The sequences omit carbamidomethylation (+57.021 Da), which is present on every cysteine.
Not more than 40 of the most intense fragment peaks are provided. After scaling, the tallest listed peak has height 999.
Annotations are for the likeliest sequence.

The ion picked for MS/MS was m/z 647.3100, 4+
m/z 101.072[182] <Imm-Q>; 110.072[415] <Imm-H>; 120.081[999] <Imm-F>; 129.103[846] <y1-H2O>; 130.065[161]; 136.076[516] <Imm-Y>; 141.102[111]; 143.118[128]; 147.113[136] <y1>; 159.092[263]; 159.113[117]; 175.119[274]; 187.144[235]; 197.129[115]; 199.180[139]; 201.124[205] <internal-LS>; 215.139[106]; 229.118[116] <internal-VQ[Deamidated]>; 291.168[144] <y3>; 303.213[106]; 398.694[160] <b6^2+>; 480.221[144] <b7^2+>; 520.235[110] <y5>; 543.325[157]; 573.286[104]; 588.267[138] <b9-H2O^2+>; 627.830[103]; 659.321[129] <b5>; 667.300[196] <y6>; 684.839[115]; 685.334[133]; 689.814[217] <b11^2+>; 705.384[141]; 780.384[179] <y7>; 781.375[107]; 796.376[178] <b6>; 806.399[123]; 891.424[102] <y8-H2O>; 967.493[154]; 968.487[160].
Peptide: LREMEHYFSQGLSVQ[Deamidated]LFNDGSK (50%) or LREMEHYFSQGLSVQLFNDGSK as its M+1 isotope (30%) or LREMEHYFSQ[Deamidated]GLSVQLFNDGSK (5%)
Precursor neutral mass: 2585.211 Da

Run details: Source organism: Homo sapiens. Experimental condition: strain: ZR-75-1; material: cultured breast cancer cells; health: breast carcinoma cell line; method: label-free LC-MS/MS, Q Exactive. Proteolysis was carried out with trypsin. Peptides were fragmented with HCD.